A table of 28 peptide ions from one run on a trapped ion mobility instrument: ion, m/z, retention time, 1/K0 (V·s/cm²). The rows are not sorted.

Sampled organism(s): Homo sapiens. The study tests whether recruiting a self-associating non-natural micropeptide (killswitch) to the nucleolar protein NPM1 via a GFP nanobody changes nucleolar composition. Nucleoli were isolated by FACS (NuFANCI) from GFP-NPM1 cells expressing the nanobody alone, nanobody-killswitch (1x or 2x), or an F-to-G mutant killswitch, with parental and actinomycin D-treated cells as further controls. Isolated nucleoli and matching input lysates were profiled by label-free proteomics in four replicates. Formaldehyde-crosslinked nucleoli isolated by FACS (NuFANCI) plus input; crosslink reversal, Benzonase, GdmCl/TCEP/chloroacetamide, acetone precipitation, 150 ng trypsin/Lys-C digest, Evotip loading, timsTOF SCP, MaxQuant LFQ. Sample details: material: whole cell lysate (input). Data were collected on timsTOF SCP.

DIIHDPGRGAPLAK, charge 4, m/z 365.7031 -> 1/K0 0.746, RT 23.0 min
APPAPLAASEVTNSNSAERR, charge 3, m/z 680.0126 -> 1/K0 0.914, RT 23.8 min
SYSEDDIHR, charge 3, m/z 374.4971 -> 1/K0 0.684, RT 12.7 min
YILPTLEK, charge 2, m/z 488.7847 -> 1/K0 0.837, RT 36.7 min
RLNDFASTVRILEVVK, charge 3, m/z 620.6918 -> 1/K0 0.928, RT 45.7 min
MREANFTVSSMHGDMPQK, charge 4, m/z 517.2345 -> 1/K0 0.863, RT 25.7 min
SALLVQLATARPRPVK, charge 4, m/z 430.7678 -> 1/K0 0.773, RT 35.7 min
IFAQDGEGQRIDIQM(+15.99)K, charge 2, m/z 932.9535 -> 1/K0 1.167, RT 32.0 min
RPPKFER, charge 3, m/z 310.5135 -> 1/K0 0.653, RT 11.2 min
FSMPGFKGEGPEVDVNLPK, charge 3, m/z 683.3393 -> 1/K0 0.901, RT 43.7 min
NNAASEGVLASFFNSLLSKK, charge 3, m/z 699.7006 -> 1/K0 0.972, RT 61.5 min
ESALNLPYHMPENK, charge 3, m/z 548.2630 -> 1/K0 0.819, RT 33.5 min
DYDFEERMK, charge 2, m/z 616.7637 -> 1/K0 0.927, RT 23.8 min
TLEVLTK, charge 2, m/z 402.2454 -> 1/K0 0.755, RT 24.3 min
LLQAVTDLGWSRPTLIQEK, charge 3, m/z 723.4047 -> 1/K0 0.911, RT 46.1 min
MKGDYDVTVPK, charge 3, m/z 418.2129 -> 1/K0 0.770, RT 21.2 min
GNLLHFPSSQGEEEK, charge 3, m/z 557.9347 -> 1/K0 0.811, RT 29.6 min
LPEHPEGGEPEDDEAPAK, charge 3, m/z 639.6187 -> 1/K0 0.816, RT 15.9 min
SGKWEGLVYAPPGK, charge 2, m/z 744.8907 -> 1/K0 1.008, RT 31.5 min
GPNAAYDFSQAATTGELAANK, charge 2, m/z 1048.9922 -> 1/K0 1.195, RT 36.0 min
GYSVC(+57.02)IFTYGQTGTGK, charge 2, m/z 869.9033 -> 1/K0 1.132, RT 32.7 min
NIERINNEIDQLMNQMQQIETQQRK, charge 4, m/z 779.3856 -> 1/K0 0.960, RT 53.7 min
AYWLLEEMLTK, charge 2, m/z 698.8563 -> 1/K0 0.985, RT 59.0 min
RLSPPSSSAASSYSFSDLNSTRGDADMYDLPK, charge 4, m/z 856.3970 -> 1/K0 1.061, RT 38.9 min
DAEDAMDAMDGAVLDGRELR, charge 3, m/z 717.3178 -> 1/K0 0.978, RT 42.5 min
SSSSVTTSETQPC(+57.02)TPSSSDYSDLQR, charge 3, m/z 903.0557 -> 1/K0 0.995, RT 24.8 min
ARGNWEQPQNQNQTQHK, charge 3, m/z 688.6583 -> 1/K0 0.853, RT 11.5 min
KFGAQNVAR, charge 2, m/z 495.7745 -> 1/K0 0.830, RT 12.7 min